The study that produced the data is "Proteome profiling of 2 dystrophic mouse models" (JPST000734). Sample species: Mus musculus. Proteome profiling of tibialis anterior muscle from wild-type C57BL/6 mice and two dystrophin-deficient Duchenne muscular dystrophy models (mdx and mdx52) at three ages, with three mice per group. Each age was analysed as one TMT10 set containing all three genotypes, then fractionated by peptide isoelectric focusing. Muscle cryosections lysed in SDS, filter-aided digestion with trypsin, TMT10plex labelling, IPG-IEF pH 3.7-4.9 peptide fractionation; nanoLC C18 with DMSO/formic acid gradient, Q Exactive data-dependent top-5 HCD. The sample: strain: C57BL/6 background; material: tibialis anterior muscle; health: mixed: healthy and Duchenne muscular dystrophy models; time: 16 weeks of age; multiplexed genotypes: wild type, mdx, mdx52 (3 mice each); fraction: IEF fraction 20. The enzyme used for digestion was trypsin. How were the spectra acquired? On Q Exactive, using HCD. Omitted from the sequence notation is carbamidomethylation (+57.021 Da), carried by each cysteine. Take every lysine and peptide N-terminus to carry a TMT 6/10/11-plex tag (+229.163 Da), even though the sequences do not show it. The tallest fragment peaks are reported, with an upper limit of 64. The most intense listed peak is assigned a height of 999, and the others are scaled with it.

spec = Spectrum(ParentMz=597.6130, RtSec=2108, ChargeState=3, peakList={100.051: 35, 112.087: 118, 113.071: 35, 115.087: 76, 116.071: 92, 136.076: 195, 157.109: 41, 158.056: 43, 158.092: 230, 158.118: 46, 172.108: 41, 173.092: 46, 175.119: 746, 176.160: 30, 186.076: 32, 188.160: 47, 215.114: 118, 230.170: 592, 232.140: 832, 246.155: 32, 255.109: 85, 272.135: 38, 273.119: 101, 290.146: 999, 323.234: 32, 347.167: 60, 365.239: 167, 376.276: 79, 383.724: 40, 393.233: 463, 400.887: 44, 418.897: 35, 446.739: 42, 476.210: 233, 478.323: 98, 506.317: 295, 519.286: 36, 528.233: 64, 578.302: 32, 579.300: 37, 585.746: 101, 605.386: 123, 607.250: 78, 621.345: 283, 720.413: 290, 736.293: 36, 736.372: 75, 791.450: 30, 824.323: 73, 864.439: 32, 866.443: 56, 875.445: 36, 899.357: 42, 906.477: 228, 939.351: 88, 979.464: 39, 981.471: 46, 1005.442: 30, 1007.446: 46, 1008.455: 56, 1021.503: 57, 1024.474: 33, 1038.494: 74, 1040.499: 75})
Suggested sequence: YLDDRYEMEDGR 99%
Mods: only the fixed ones; Formula: C73[13C]4H116N19[15N]O27S; Monoisotopic mass: 1789.8144 Da; Precursor error: +1.5 ppm; Intensity explained: 59%; Bonds covered: 11 of 11; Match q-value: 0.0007; Protein match: Adenylate cyclase type 9 (Adcy9, P51830); Position in protein: 538-549; Taxon: Mus musculus
Peak assignments: y(1)+ = 175.119, y(2)+ = 232.140, y(3)+ = 347.167, y(4)+ = 476.210, y(5)+ = 607.250, y(6)+ = 736.293, y(7)+ = 899.357, y(8)++ = 528.233, y(9)++ = 585.746, b(1)+ = 393.233, b(2)+ = 506.317, b(3)+ = 621.345, b(4)+ = 736.372, b(5)++ = 446.739, y(1)-H2O+ = 157.109, y(1)-NH3+ = 158.092, y(2)-NH3+ = 215.114, b(5)-NH3+ = 875.445, a(1)+ = 365.239, a(2)+ = 478.323, int(DR) = 272.135, immonium R-NH3 = 112.087, immonium Y = 136.076, cleaved tag = 230.170